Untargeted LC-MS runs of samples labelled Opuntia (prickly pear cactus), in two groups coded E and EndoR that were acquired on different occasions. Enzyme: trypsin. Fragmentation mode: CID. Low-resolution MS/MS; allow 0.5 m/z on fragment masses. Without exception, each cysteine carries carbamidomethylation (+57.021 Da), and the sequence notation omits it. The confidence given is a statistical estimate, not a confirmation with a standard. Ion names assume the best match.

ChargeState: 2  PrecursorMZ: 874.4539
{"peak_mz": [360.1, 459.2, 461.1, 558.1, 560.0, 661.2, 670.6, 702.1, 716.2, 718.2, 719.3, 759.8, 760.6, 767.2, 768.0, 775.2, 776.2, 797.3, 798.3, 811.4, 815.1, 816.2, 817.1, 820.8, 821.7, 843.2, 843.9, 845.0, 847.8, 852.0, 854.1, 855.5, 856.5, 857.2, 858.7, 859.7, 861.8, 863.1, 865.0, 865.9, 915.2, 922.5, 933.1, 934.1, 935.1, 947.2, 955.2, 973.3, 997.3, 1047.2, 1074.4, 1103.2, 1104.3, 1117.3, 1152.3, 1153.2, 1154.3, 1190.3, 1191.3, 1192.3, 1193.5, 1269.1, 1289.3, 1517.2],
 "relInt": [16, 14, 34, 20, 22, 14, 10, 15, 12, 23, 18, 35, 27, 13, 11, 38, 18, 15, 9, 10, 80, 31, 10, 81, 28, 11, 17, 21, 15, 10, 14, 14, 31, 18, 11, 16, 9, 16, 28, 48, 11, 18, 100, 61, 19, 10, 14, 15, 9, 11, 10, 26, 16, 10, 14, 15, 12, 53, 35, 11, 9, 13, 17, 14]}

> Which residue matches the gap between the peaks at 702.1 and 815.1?
With a residue mass of 113.1, leucine or isoleucine (L/I) matches the gap of 113.0.

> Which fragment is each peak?
y11 = 933.1 | b8 = 815.1 | y11 13C = 934.1 | y14 = 1190.3 | y9 = 775.2 | y14 13C = 1191.3 | y5 = 461.1 | b8 13C = 816.2 | y13 = 1103.2 | y8 = 718.2 | y6 = 560.0 | b5 = 558.1 | y9 13C = 776.2 | y15 = 1289.3 | y13 13C = 1104.3 | y4 = 360.1 | b7 = 702.1 | b10 = 973.3 | b9-18 = 854.1 | b10-18 = 955.2 | y7 = 661.2 | y17^2 = 767.2 | y11-18 = 915.2

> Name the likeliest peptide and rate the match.
VDMLVSGIGTGGTVTGAGR
Est. probability: 99%

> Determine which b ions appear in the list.
b5, b7, b8 and b10.

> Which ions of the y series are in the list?
y4, y5, y6, y7, y8, y9, y11, y13, y14, y15 and y17.

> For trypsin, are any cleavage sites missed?
Missed sites: 0.

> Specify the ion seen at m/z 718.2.
m/z 718.2, ion y8, the last 8 residues (GTVTGAGR), charge 1+.